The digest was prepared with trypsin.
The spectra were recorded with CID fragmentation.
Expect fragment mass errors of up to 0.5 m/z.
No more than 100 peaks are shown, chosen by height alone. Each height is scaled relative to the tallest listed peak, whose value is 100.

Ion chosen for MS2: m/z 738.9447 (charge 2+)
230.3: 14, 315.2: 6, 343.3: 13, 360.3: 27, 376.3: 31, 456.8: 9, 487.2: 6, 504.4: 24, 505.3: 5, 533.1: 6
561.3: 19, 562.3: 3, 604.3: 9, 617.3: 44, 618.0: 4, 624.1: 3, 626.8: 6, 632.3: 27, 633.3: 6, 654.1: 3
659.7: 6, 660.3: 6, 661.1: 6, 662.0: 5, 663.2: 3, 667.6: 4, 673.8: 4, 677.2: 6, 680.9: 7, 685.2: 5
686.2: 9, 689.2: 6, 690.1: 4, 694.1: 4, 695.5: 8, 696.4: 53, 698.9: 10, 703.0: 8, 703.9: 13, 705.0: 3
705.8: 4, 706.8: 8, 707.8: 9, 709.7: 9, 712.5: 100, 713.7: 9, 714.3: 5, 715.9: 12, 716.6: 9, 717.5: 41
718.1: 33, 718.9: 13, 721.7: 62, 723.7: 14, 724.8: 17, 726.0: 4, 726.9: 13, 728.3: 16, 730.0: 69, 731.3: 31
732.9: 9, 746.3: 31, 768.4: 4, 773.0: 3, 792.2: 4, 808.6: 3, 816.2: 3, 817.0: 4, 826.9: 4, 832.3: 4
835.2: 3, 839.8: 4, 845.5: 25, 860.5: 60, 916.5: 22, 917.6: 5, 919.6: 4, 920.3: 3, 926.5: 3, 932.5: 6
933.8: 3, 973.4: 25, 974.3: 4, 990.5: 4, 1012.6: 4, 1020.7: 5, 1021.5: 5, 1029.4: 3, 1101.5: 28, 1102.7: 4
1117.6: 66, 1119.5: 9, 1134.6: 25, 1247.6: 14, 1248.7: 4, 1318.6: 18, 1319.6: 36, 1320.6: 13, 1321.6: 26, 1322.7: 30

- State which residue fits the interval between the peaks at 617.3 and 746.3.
  Measured gap 129.0 versus residue mass 129.0: a match to glutamate (E).

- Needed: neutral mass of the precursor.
  It comes to 1475.875 Da, via (m/z − 1.00728) × 2.

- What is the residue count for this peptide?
  8 residues long.

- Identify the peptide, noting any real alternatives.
  (+229.16)-LW(+31.99)AVELQK(+229.16) (strong)

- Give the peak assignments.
  prec-H2O^2 at 730.0 | b5 at 860.5 | y3 at 617.3 | y4 at 746.3 | y1 at 376.3 | b4 at 731.3 | b7 at 1101.5 | b3 at 632.3 | y7 at 1134.6 | b6 at 973.4 | y5 at 845.5 | y2 at 504.4 | y6 at 916.5 | b2 at 561.3 | y4-H2O at 728.3 | b1 at 343.3 | a3 at 604.3 | b3 isotope at 633.3 | a1 at 315.2 | y2-NH3 at 487.2 | y2 isotope at 505.3 | y6 isotope at 917.6 | b6 isotope at 974.3 | b7 isotope at 1102.7 | b2 isotope at 562.3

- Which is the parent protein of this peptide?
  Synaptojanin-1 (Synj1, Q8CHC4), residues 610 to 617.

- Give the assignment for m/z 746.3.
  m/z 746.3 = y4; the last 4 residues (ELQK), charge 1+.

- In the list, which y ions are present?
  y1, y2, y3, y4, y5, y6 and y7.